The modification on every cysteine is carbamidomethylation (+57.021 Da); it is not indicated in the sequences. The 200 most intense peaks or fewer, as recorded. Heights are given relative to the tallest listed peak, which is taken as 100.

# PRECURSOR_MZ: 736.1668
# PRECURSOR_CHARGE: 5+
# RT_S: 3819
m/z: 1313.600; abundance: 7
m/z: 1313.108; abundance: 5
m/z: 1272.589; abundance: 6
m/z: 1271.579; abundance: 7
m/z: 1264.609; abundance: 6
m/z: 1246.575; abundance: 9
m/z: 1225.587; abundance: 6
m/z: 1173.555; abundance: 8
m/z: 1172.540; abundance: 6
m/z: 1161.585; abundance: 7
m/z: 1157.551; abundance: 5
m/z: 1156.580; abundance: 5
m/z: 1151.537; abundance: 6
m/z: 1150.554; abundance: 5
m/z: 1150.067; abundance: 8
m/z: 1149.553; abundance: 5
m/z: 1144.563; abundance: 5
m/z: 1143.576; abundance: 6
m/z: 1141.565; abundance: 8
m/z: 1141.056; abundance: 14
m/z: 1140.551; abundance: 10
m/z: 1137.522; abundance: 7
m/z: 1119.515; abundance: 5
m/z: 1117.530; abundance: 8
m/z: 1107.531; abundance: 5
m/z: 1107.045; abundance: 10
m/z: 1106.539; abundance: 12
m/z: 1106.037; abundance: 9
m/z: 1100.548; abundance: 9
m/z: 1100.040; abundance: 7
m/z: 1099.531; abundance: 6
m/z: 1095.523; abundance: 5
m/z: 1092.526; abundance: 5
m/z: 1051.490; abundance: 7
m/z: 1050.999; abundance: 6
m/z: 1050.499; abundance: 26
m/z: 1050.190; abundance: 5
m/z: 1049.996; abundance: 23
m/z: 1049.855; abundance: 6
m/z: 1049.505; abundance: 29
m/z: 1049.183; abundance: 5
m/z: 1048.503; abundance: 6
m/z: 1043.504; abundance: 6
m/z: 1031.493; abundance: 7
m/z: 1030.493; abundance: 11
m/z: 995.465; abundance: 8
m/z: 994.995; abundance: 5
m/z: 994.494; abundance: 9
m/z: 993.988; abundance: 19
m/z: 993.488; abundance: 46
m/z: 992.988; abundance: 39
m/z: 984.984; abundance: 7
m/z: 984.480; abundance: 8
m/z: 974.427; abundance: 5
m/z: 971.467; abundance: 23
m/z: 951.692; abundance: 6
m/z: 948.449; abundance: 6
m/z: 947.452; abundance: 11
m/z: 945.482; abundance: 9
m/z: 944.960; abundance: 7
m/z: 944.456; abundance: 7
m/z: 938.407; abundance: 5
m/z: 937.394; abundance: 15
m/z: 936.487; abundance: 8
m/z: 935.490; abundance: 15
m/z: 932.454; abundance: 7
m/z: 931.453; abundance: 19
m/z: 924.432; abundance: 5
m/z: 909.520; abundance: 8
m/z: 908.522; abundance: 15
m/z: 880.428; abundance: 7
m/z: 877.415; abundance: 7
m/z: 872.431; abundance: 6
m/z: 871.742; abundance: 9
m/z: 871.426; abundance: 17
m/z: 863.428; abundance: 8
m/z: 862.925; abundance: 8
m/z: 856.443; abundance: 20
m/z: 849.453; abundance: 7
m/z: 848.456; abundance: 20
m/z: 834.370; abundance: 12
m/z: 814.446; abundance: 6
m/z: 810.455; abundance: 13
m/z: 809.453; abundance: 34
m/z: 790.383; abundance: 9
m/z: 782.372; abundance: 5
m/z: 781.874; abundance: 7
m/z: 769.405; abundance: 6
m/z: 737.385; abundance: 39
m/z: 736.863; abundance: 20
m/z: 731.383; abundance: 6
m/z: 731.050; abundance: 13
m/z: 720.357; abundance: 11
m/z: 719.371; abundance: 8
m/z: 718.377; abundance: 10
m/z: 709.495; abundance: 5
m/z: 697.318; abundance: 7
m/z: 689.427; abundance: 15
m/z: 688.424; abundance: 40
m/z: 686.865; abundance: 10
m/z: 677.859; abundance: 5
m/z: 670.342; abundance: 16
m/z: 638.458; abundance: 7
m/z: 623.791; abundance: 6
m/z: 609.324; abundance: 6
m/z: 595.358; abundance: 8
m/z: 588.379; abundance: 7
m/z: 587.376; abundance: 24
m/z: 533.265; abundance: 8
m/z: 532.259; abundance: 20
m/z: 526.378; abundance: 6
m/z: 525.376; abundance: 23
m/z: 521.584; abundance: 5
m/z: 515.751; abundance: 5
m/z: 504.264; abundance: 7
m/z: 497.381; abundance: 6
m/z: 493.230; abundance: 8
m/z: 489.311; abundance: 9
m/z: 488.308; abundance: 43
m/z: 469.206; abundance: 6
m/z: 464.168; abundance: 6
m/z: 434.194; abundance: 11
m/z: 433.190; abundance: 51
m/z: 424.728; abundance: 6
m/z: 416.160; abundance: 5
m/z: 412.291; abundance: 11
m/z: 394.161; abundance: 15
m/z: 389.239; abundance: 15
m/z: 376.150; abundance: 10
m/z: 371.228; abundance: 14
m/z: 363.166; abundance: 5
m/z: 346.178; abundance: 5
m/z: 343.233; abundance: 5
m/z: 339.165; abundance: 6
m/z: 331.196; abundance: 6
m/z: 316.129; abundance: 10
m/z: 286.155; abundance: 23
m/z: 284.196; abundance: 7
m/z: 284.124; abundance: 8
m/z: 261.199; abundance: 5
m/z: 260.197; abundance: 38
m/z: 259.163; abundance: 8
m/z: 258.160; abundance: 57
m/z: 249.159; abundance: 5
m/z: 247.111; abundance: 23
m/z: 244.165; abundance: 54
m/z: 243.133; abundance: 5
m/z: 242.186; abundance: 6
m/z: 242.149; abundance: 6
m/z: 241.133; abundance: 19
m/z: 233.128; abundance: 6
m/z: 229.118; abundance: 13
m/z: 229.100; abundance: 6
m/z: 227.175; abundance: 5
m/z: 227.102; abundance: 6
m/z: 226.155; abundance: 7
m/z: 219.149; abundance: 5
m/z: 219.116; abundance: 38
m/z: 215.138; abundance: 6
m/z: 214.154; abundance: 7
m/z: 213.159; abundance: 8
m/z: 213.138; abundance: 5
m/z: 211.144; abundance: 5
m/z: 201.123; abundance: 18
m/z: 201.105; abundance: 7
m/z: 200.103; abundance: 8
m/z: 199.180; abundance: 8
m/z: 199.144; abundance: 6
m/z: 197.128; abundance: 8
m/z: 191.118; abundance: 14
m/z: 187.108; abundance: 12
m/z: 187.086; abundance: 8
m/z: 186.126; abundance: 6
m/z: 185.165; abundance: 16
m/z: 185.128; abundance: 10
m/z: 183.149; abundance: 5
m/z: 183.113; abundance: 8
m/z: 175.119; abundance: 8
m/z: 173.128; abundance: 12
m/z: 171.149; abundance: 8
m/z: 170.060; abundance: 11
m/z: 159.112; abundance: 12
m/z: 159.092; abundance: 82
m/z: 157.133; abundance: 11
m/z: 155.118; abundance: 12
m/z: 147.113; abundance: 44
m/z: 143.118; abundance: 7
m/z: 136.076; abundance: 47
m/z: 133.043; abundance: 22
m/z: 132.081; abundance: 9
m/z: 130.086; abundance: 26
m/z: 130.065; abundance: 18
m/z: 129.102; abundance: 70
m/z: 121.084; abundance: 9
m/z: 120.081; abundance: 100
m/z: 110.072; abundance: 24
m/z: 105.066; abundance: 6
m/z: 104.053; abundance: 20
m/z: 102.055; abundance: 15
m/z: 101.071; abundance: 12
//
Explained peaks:
147.11: y1
260.20: y2
389.24: y3
488.31: y4
587.38: y5
688.42: y6
848.46: y7
424.73: y7(2+)
935.49: y8
862.93: y14(2+)
944.46: y15(2+)
992.99: y16(2+)
1049.18: y26(3+)
286.16: b2
433.19: b3
532.26: b4
790.38: b13(2+)
129.10: y1-18
130.09: y1-17
242.19: y2-18
371.23: y3-18
984.48: y16-17(2+)
258.16: a2
504.26: a4
171.15: int VV-28
173.13: int SL-28
183.11: int SL-18
183.15: int IP-28
197.13: int VP
199.14: int VV
201.11: int PM-28
201.12: int SL
211.14: int IP
215.14: int LT
219.12: int VM[Oxidation]-28
229.10: int PM
229.12: int VE
243.13: int EL
247.11: int VM[Oxidation]
346.18: int VM[Oxidation]V
697.32: int PMMSLH
102.06: immonium E
104.05: immonium M
110.07: immonium H
120.08: immonium F
133.04: immonium C(cam)
136.08: immonium Y
159.09: immonium W
121.08: immonium F M+1
259.16: a2 M+1
261.20: y2 M+1
434.19: b3 M+1
489.31: y4 M+1
533.27: b4 M+1
588.38: y5 M+1
689.43: y6 M+1
849.45: y7 M+1
863.43: y14(2+) M+1
936.49: y8 M+1
944.96: y15(2+) M+1
984.98: y16-17(2+) M+1
993.49: y16(2+) M+1
993.99: y16(2+) M+2
994.49: y16(2+) M+3
Matches:
1) WVM[Oxidation]VPMMSLHHLTIPYFRDEELSCTVVELK	0.99
Modifications: oxidation on M3
Formula: C166H258N40O46S4
Theoretical neutral mass: 3675.7962 Da
Matched intensity: 49%
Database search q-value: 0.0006
From protein: Alpha-1-antichymotrypsin (SERPINA3, P01011)
Protein positions: 238-267
Taxon: Homo sapiens
Observed mass: 3675.798 Da
Order not shown by the fragments: W1-V2, P5-T13, F17-L22
Apparently also in the isolation window: QLNLKLLDNWDSVTSTFSK, 3+, precursor 737.06. Ions: b2 242.15, y6 670.34, y7 769.41, y8 856.44, y9 971.47, y10 1157.55

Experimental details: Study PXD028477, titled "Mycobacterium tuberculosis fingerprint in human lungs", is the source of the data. Species listed for the study: Homo sapiens and Mycobacterium tuberculosis H37Rv. Sample details: material: exhaled breath condensate; extract: total protein, trypsin digest. Cleaved with trypsin. The data come from Q Exactive HF-X.